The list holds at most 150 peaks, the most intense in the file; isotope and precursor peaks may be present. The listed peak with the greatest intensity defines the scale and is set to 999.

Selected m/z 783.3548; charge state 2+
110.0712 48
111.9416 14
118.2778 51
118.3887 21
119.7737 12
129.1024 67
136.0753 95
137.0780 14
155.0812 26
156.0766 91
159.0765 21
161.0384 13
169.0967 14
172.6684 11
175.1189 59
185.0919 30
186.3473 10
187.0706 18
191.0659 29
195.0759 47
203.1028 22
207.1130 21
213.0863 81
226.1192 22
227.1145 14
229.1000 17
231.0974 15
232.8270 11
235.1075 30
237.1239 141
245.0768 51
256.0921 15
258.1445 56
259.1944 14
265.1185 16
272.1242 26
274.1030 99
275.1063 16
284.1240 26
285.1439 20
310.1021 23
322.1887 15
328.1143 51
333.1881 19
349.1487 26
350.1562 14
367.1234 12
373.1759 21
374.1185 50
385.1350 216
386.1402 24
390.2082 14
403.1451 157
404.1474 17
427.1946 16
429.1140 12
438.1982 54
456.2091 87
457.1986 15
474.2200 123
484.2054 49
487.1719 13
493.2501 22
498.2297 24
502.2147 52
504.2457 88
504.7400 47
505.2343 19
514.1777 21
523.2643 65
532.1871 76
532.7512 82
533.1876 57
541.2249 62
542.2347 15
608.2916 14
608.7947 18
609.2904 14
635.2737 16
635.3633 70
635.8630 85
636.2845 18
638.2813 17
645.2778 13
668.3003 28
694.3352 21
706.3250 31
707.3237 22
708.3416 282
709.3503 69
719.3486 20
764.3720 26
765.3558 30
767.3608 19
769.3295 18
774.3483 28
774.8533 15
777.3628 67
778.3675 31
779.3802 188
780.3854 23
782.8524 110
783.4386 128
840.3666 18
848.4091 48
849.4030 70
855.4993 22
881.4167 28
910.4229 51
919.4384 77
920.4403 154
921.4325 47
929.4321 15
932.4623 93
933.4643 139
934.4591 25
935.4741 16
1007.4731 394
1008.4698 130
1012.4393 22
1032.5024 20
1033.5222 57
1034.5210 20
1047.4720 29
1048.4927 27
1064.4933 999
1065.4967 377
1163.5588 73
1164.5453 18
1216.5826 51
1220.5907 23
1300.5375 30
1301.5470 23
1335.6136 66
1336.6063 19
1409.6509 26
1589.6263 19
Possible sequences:
#1 ETDGVGPMAGQSNFR: 0.99
Mods: none
Formula: C64H100N20O24S
Calculated mass: 1564.6940 Da
Bond coverage: 11 of 14
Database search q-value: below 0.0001
From protein: Cell division protein FtsA (ftsA, A1BAK8)
Taxon: Paracoccus denitrificans
Annotation:
155.0812  internal GP
175.1189  y1
203.1028  a2
213.0863  b2-H2O
229.1000  internal PM
231.0974  b2
256.0921  internal TDG-H2O
272.1242  internal DGV
274.1030  internal TDG
275.1063  internal TDG iso1
322.1887  y2
328.1143  b3-H2O
349.1487  internal SNF
385.1350  b4-H2O
386.1402  b4-H2O iso1
403.1451  b4
404.1474  b4 iso1
474.2200  a5
484.2054  b5-H2O
502.2147  b5
504.2457  y9++
523.2643  y4
532.7512  y10++
541.2249  b6-H2O
638.2813  b7-H2O
708.3416  y6
709.3503  y6 iso1
774.3483  precursor-H2O++
774.8533  precursor-H2O++ iso1
779.3802  y7
780.3854  y7 iso1
910.4229  y8
1007.4731  y9
1008.4698  y9 iso1
1047.4720  y10-NH3
1064.4933  y10
1065.4967  y10 iso1
1163.5588  y11
1220.5907  y12
1335.6136  y13
1336.6063  y13 iso1

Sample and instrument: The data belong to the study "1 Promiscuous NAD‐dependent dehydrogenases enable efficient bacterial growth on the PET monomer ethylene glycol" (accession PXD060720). This one is from Paracoccus denitrificans SD1. Recorded for this sample: material: cells. For digestion, trypsin was used. Mass spectrometer: Orbitrap Exploris 480. Fragmentation method: HCD.